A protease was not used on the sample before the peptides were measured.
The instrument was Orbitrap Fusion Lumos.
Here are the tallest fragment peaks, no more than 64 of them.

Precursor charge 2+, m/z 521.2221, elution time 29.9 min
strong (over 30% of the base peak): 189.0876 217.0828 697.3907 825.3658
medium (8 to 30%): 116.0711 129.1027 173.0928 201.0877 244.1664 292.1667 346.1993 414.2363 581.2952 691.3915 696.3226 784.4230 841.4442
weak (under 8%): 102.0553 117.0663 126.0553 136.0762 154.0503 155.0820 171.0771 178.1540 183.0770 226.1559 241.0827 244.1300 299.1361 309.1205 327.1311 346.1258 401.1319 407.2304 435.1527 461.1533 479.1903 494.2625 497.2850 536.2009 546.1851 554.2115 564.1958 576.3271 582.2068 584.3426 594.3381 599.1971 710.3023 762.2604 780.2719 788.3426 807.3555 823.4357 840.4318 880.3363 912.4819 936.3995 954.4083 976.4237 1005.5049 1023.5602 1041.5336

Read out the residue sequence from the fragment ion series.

At charge 2+, a precursor m/z of 521.2221 gives a neutral mass of 1040.430 Da.

With water plus a proton (19.018) as the starting point, the y ladder from the C-terminus reads:
y1 116.0711: +97.0533 = P
y2 244.1664: +128.0953 = K
y3 407.2304: +163.0640 = Y
y4 494.2625: +87.0321 = S
y5 581.2952: +87.0327 = S
y6 696.3226: +115.0274 = D
y7 825.3658: +129.0432 = E
y8 954.4083: +129.0425 = E
End of the y ladder to MH+: 87.03 = S

The b ions, taken from the N-terminus, build up from a proton (1.007):
b2 217.0828: +216.0755 = possibly C + L/I, or D + T, or E + S
b3 346.1258: +129.0430 = E
b4 461.1533: +115.0275 = D

The match is the peptide SEEDSSYKP. Its calculated mass is 1040.430 Da.

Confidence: 0.99
Ion assignments:
y7: 825.37
a2: 189.09
b2: 217.08
y6: 696.32
y1: 116.07
y2: 244.17
y5: 581.30
y7-H2O: 807.36
b7-H2O: 780.27
b3: 346.13
imm(E): 102.06
b4: 461.15
y4: 494.26
y8: 954.41
y8-H2O: 936.40
y2-H2O: 226.16
imm(Y): 136.08
y3: 407.23